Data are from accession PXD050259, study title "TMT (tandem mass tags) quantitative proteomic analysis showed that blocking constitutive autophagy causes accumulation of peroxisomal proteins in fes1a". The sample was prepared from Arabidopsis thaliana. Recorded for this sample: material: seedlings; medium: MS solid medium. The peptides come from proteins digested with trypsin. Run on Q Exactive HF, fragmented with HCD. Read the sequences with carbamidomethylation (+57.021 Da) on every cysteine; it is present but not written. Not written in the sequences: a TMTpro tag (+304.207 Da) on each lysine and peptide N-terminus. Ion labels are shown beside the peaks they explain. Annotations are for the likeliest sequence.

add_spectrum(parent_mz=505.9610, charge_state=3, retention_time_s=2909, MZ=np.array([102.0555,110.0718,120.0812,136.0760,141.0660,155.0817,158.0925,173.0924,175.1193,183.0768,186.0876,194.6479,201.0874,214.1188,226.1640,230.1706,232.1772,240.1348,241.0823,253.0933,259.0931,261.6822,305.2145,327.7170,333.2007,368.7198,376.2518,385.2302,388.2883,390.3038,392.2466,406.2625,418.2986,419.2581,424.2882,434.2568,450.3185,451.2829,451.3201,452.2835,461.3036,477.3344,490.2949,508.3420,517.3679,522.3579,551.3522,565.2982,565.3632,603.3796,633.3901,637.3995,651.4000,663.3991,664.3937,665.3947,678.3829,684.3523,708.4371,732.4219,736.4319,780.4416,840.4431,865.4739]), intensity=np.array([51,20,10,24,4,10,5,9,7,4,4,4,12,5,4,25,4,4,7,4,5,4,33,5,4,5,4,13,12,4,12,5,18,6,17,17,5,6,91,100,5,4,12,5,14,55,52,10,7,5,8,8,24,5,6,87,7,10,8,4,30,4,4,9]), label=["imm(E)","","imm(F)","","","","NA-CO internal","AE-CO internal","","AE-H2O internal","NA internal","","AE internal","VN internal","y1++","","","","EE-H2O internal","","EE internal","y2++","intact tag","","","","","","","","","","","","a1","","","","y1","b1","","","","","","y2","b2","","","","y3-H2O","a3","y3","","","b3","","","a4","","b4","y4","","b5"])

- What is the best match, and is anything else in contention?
  FVNAEEAK
How sure: 99%

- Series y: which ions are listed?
  y1, y2, y3 and y4.

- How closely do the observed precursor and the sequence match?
  The m/z calculates to 505.9603, so the error is +1.4 ppm.

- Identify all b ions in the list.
  b1, b2, b3, b4 and b5.